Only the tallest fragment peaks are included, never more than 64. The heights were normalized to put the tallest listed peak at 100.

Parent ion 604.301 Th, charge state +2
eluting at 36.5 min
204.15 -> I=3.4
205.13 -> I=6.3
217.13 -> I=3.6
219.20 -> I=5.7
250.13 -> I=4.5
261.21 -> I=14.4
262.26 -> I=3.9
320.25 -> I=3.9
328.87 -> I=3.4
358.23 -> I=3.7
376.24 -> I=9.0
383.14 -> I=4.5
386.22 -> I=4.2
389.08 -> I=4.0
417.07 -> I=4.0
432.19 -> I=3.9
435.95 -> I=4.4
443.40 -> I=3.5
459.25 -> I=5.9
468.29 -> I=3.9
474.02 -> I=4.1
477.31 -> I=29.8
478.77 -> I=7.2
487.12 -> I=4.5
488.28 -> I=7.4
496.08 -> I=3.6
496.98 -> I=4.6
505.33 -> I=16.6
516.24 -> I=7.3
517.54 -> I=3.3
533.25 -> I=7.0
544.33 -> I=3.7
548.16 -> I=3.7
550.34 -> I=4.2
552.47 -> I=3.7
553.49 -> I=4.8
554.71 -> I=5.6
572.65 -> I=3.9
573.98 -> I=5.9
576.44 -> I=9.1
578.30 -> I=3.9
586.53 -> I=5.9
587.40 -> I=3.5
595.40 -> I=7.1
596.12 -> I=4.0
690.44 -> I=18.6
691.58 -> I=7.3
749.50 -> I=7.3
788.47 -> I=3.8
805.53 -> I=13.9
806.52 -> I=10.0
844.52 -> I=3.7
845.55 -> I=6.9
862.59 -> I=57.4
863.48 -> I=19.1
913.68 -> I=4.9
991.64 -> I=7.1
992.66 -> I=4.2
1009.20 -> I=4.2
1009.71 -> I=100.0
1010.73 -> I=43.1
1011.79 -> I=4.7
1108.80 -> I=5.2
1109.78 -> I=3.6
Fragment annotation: y2 (204.15), y3 (261.21), y4 (376.24), y5 (477.31), y6 (576.44), y7 (690.44), y8 (805.53), y9 (862.59), y10 (1009.71), y10^2 (505.33), y4-18 (358.23), y8-17 (788.47), y9-18 (844.52), y9-17 (845.55), y10-18 (991.64), y7 M+1 (691.58), y9 M+1 (863.48), y10-18 M+1 (992.66), y10 M+1 (1010.73)
First choice: VVFGDNVTDGGK (confidence 99%)
Mods: none; Elemental formula: C52H82N14O19; Monoisotopic mass: 1206.5881 Da; Matched intensity: 63%; Residues the ladder does not order: G11-K12

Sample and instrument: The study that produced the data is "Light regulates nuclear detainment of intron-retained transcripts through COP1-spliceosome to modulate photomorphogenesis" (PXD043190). organism=Arabidopsis thaliana. The sample: genotype: DCS4 overexpression (Flag tag); treatment: immunoprecipitation bait DCS4 (Flag tag). Digestion: trypsin. Fragmentation by HCD; spectra measured on Orbitrap Fusion. Fragment tolerance: 0.5 m/z.